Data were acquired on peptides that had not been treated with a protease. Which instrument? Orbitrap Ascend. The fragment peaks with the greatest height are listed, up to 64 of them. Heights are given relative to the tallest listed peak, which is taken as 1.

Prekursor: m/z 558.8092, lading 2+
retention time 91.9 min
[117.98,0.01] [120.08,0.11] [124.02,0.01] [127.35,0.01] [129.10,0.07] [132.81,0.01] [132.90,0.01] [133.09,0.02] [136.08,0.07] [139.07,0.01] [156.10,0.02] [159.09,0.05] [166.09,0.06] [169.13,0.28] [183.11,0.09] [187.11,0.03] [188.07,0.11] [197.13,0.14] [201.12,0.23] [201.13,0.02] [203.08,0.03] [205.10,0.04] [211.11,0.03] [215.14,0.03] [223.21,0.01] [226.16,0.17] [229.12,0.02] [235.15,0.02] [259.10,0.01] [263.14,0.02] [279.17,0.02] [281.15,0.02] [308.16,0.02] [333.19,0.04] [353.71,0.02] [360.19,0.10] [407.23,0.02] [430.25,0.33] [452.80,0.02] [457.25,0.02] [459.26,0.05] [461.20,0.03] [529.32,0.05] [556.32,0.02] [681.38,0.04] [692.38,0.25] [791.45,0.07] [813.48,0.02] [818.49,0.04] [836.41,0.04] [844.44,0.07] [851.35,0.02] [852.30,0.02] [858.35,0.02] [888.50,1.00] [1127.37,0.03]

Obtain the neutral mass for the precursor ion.
Taking the proton mass 1.00728 off the m/z and then multiplying by 2 gives 1115.604 Da.

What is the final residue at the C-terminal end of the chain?
W, tryptophan.

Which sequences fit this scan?
EVPVYVPKW [almost certain, 99%]

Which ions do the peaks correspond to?
136.08	Imm-Y
159.09	Imm-W
169.13	internal-VP-CO
197.13	internal-VP
201.12	a2
205.10	y1
211.11	b2-H2O
226.16	internal-PK
229.12	b2
235.15	internal-VY-CO
263.14	internal-VY
308.16	b3-H2O
333.19	y2
360.19	internal-PVY
407.23	b4-H2O
430.25	y3
459.26	internal-VPVY
529.32	y4
556.32	internal-PVYVP
692.38	y5
791.45	y6
888.50	y7

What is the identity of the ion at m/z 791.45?
That peak, m/z 791.45, is y6: the last 6 residues (VYVPKW), charge 1+.

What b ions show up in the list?
b2.

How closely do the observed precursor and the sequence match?
The error is +2.1 ppm, given a calculated m/z of 558.8080.

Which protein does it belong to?
Centromere/kinetochore protein zw10 homolog (ZW10, O43264), residues 712 to 720.